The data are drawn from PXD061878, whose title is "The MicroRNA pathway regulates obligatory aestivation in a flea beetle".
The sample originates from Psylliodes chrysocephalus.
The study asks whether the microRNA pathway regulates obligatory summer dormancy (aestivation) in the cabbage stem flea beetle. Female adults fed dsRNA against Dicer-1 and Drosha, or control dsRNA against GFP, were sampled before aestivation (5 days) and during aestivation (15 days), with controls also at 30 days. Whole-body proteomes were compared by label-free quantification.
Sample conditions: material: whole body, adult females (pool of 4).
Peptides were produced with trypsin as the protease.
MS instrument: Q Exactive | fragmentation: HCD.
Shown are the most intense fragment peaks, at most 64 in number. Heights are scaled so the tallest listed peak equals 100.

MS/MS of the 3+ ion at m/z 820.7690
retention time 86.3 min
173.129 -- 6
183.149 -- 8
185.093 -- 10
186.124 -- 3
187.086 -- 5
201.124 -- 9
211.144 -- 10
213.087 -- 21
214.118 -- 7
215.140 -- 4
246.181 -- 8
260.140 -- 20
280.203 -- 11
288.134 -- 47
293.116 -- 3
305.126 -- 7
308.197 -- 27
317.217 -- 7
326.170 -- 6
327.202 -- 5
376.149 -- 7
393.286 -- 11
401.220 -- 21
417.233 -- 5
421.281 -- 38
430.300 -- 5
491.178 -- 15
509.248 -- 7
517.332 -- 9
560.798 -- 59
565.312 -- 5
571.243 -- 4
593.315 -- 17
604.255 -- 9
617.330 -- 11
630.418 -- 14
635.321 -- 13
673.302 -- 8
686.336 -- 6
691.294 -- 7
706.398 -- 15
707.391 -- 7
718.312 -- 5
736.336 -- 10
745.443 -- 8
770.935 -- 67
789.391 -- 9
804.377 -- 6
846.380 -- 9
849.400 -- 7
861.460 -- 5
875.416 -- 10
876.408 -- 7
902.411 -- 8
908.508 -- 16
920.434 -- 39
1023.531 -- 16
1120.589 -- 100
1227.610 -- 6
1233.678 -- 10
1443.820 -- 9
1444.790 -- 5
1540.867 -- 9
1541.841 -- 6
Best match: TWLYAPGMPPIIPDYDISLAVK
Chance of being right: 99%
Other contenders: none
Elemental formula: C118H178N24O31S | Calculated mass: 2459.2811 Da | Share of listed intensity explained: 78% | Organism: Psylliodes chrysocephalus | Observed mass: 2459.285 Da
Explained peaks:
y_2 246.181
y_3 317.217
y_4 430.300
y_5 517.332
y_6 630.418
y_7 745.443
y_8 908.508
y_9 1023.531
y_10 1120.589
y_10²⁺ 560.798
y_11 1233.678
y_11²⁺ 617.330
y_13 1443.820
y_14 1540.867
y_14²⁺ 770.935
b_2 288.134
b_3 401.220
b_5 635.321
b_7 789.391
b_8 920.434
b_11 1227.610
b_8-H2O 902.411
a_2 260.140
int IS-CO 173.129
int PI-CO 183.149
int PD-CO 185.093
int IS 201.124
int PI 211.144
int PD 213.087
int PPI 308.197
int IPD 326.170
int PDY 376.149
int PPII 421.281
int PDYD 491.178
int PGMPPI 593.315
int PDYDIS 691.294